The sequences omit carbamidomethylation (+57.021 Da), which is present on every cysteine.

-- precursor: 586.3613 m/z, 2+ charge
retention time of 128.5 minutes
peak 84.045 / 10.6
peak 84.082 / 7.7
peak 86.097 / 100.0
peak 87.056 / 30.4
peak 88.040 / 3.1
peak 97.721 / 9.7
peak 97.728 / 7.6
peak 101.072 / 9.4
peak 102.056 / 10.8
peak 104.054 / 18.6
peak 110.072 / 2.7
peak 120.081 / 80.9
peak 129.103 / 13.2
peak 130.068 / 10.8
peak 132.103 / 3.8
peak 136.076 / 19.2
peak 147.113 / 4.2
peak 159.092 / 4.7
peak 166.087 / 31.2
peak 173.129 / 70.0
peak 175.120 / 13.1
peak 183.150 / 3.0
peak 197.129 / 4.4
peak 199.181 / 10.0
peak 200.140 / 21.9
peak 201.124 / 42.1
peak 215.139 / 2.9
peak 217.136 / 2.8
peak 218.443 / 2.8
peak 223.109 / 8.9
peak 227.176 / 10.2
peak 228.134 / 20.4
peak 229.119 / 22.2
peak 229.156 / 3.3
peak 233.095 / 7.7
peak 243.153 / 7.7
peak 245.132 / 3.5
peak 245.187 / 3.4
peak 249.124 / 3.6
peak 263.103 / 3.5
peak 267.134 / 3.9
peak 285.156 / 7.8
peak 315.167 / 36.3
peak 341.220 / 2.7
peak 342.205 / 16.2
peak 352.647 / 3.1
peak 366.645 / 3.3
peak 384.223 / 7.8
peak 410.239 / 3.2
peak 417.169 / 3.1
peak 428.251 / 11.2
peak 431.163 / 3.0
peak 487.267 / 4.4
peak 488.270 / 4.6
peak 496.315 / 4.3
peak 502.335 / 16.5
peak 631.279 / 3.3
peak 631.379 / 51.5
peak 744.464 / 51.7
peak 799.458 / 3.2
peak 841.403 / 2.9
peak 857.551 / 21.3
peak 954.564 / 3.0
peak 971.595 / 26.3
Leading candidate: SLNLIETLLR (prob. 99%)
Formula: C52H94N14O16; Calculated mass: 1170.6972 Da; Intensity explained: 61%; From protein: CCR4-NOT transcription complex subunit 1 (NEMVEDRAFT_v1g90783, A7RRG5); Organism: Nematostella vectensis; Order not fixed by the main ion series: S1-L2, T7-L9
Peak annotations: immonium L/I (86.097), a2 (173.129), y6 (744.464), y5 (631.379), b2 (201.124), b3 (315.167), immonium N (87.056), y8 (971.595), LN-28 internal (200.140), y7 (857.551), LN internal (228.134), y4 (502.335), y1 (175.120), b4 (428.251), immonium E (102.056), immonium E-18 (84.045), LI internal (227.176), LI-28 internal (199.181), TL-18 internal (197.129), b4-18 (410.239), y8-17 (954.564), TL internal (215.139), LNL internal (341.220)

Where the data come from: The sample derives from Nematostella vectensis. The sample: material: whole polyps (3 females pooled); strain: North Carolina population; treatment: control (20 °C, normal conditions). Enzyme: trypsin. Measured on Q Exactive (HCD).